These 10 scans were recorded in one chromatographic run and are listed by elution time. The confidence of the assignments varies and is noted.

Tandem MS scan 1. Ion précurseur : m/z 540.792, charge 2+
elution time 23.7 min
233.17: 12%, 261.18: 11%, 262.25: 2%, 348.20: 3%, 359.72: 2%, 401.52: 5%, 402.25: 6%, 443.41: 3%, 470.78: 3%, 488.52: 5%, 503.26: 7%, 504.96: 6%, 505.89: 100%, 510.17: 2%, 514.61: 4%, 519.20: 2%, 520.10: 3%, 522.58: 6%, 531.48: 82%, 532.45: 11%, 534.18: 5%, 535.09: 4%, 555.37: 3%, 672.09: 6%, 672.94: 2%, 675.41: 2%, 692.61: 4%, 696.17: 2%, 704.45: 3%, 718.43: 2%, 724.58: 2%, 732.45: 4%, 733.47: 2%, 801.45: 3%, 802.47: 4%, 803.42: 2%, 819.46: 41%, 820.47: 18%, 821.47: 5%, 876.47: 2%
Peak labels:
a2 233.17
b2 261.18
b3 348.20
parent-H2O++ 531.48
y7 675.41
y8 732.45
y8 isotope 733.47
y9-H2O 801.45
y9-NH3 802.47
y9-NH3 isotope 803.42
y9 819.46
y9 isotope 820.47
b9 876.47
What it could be: {"LFSGTEAGLGK selected as M+1": 0.98}
Modified residues: none

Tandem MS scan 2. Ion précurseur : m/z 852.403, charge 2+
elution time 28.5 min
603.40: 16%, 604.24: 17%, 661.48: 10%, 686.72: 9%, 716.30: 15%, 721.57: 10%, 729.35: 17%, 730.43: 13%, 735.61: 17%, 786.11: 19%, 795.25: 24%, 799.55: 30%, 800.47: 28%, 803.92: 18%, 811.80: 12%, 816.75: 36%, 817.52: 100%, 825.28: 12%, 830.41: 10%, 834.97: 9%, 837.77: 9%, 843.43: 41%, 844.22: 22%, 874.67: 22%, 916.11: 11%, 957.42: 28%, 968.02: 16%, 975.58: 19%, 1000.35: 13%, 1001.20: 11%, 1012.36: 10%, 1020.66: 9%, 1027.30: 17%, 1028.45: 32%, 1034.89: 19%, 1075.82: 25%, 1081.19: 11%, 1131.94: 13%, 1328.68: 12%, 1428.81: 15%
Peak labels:
y5 603.40
b6 729.35
y7-H2O 799.55
y7 817.52
b7 830.41
parent-H2O++ 843.43
y8 874.67
y9 975.58
b13 1428.81
What it could be: {"TDYDYATGTLN[Deamidated]IVEK": 0.45, "none of these": 0.55}

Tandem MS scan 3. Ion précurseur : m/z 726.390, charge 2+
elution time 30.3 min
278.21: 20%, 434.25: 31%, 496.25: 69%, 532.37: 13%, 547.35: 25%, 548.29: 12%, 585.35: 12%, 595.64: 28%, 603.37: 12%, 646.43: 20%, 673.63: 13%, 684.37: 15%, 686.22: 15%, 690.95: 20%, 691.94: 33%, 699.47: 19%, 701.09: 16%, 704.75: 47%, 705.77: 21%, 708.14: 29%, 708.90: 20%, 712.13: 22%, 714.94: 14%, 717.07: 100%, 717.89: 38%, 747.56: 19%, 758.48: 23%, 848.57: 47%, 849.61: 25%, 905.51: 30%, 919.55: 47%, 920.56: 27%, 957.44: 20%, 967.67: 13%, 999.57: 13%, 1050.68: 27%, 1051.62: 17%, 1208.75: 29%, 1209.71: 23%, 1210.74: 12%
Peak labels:
y2 278.21
y4 434.25
b5 532.37
y5 547.35
y5 isotope 548.29
b6-H2O 585.35
b6 603.37
y6 646.43
parent-H2O++ 717.07
y7 747.56
y8 848.57
y8 isotope 849.61
y9 919.55
y9 isotope 920.56
b10-H2O 999.57
y10 1050.68
y10 isotope 1051.62
y12 1208.75
y12 isotope 1209.71
What it could be: {"LEGTMATTVIGVMK selected as M+1": 0.99}
Modified residues: none

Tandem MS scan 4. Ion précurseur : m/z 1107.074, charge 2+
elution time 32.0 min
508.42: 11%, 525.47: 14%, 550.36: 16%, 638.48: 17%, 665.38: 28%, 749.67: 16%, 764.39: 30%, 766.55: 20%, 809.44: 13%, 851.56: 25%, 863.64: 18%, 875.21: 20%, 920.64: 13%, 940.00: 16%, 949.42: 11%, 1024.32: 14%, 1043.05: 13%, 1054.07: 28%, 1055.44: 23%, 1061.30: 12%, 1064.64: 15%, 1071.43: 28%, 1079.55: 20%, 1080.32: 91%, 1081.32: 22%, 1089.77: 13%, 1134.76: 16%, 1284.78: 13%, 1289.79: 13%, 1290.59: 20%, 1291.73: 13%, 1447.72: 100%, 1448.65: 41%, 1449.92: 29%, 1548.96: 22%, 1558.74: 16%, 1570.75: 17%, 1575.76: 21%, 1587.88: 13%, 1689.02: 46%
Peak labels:
b5-NH3 508.42
b5 525.47
y5 550.36
b6 638.48
y6 665.38
b7-NH3 749.67
y7 764.39
b7 766.55
b8 863.64
y11 1134.76
y14 1447.72
y14 isotope 1448.65
b14 1449.92
b15 1548.96
y15-NH3 1558.74
y15 1575.76
y16 1689.02
What it could be: {"LLNAIIQPTDGDVVVN[Deamidated]GMNTK": 0.80, "LLNAIIQPTDGDVVVNGMN[Deamidated]TK": 0.05}

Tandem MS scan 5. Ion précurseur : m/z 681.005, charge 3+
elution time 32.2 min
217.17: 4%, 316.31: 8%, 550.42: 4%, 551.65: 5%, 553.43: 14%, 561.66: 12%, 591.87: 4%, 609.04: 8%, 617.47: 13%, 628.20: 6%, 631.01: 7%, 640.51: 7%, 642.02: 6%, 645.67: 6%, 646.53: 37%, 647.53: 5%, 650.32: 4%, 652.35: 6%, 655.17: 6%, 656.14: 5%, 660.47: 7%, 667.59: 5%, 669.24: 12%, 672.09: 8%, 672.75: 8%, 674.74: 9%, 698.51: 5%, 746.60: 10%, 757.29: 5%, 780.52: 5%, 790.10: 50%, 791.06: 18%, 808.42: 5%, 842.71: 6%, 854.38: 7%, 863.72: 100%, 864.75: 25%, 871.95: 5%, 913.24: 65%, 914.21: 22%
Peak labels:
b2 217.17
b3 316.31
b5 550.42
y9++ 553.43
y15+++ or y10-NH3++ 609.04
y10++ 617.47
y5-NH3 650.32
y12++ 746.60
y6 780.52
y13++ 790.10
b7 808.42
y14++ 863.72
y15++ 913.24
What it could be: {"TN[Deamidated]VFSEEKPEVLDYIEK": 0.95}
Modified residues: deamidation on N2

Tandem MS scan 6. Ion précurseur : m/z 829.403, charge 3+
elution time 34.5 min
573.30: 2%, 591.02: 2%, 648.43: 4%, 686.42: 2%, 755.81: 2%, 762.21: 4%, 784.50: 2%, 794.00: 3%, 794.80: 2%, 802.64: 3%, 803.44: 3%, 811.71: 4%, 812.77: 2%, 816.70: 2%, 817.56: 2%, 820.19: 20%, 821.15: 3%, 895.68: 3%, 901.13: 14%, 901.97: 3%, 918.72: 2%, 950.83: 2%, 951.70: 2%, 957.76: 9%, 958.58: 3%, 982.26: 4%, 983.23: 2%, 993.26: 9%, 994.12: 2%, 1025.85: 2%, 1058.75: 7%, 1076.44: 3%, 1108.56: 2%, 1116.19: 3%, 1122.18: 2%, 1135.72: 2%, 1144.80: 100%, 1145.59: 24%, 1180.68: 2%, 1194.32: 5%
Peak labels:
y11++ 648.43
y13++ 762.21
y15++ 901.13
y16++ 957.76
y17++ 993.26
y18++ 1058.75
y19++ 1116.19
y20++ 1144.80
y21++ 1194.32
What it could be: {"VVGDMAIFMVQN[Deamidated]GLDKDNIYDK": 0.90}
Modified residues: deamidation on N12

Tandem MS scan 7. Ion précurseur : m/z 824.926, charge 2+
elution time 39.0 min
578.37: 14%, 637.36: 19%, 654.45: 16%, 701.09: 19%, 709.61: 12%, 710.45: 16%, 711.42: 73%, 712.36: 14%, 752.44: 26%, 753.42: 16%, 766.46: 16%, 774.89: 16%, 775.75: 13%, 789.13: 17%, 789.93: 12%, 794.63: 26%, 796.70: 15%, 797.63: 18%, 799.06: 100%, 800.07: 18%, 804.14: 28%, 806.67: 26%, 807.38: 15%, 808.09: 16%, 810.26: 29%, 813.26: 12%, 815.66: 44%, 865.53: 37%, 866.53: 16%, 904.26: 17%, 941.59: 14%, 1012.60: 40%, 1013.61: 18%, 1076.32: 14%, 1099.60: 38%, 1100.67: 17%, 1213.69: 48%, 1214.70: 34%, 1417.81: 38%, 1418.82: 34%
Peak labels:
y5 637.36
y12++ 709.61
y6 752.44
y6 isotope 753.42
y13++ 774.89
parent-H2O++ 815.66
y7 865.53
y7 isotope 866.53
y8 1012.60
y8 isotope 1013.61
y9 1099.60
y9 isotope 1100.67
y10 1213.69
y10 isotope 1214.70
y12 1417.81
y12 isotope 1418.82
What it could be: {"VMGFNSFLDYTILK selected as M+1": 0.99}
Modified residues: none

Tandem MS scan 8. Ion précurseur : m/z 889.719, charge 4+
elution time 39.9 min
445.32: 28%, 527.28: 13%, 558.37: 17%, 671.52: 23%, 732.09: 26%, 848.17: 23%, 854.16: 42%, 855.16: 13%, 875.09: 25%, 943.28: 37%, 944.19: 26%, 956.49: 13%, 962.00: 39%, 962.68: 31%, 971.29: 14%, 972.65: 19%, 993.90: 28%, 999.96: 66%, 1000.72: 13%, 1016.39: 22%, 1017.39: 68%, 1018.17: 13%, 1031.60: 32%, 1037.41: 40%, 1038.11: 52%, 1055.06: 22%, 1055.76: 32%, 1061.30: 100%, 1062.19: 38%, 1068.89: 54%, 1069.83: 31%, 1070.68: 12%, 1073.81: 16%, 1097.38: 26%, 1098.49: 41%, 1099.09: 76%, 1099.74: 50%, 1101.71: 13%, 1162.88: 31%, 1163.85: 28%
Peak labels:
y4 445.32
y5 558.37
y6 671.52
b21+++ 732.09
b27+++ 962.00
y9 972.65
b29+++ 1037.41
y20++ 1055.06
b20++ 1068.89
b21++ 1097.38
y21++ 1098.49
y10 1101.71
b22++ 1162.88
What it could be: {"TVRPNLYIAC[Carbamidomethyl]GISGAIQHLAGMEESDVIIAINK selected as M+2": 0.85, "none of these": 0.15}
Modified residues: carbamidomethylation on C10

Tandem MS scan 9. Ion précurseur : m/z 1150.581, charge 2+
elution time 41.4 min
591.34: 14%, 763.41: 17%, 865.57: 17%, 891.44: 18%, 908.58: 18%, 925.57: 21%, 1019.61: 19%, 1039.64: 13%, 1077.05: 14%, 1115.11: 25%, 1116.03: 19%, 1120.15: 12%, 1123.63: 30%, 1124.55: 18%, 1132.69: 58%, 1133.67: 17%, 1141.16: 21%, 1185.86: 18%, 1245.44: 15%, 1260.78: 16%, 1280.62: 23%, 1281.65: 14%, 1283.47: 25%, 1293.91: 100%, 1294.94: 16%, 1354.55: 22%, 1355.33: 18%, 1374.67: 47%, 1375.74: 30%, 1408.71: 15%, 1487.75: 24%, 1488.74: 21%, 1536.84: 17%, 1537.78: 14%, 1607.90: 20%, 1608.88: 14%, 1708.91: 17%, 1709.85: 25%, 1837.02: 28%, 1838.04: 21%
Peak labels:
y6 591.34
y8 763.41
y9 891.44
b8-NH3 908.58
b8 925.57
y10 1019.61
b9 1039.64
y11 1132.69
y11 isotope 1133.67
parent-H2O++ 1141.16
y12 1260.78
b11 1280.62
b11 isotope 1281.65
y13 1374.67
y13 isotope 1375.74
b12 1408.71
y14 1487.75
y14 isotope 1488.74
b13 1536.84
b13 isotope 1537.78
b14 1607.90
b14 isotope 1608.88
b15 1708.91
b17 1837.02
b17 isotope 1838.04
What it could be: {"LNELQDVLNQLQQATGASQTQ selected as M+1": 0.99}
Modified residues: none

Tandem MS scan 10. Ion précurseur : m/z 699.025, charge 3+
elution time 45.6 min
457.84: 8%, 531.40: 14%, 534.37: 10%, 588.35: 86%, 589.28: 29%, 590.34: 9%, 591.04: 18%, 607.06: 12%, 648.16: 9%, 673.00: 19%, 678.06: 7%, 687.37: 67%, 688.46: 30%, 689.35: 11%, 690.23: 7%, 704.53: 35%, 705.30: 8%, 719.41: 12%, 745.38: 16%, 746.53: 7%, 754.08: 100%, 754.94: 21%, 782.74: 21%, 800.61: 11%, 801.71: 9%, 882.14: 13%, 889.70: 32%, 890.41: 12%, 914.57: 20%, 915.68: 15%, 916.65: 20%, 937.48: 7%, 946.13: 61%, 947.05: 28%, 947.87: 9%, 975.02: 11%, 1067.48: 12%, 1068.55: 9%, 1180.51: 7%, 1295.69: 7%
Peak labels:
y5 531.40
b9++ 534.37
y6 588.35
y6 isotope 589.28
b10++ 591.04
b11++ 648.16
y7 687.37
y7 isotope 688.46
b12++ 704.53
b6 719.41
y14++ or b13-H2O++ 745.38
b13++ 754.08
y8 800.61
b16++ 889.70
b17-H2O++ 937.48
b18++ 975.02
b9 1067.48
b9 isotope 1068.55
b10 1180.51
b11 1295.69
What it could be: {"VFDDEIYNALN[Deamidated]LVGDVLGK": 0.65, "VFDDEIYN[Deamidated]ALNLVGDVLGK": 0.30}

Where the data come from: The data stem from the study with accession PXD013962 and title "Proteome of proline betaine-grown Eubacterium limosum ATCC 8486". The sample was obtained from Eubacterium limosum. Sample conditions: strain: ATCC 8486; material: cells; medium: defined medium with 50 mM proline betaine; treatment: growth substrate proline betaine. Digestion protease: trypsin. Which instrument? Orbitrap Fusion. Fragments were measured at unit resolution, so match them within 0.5 m/z.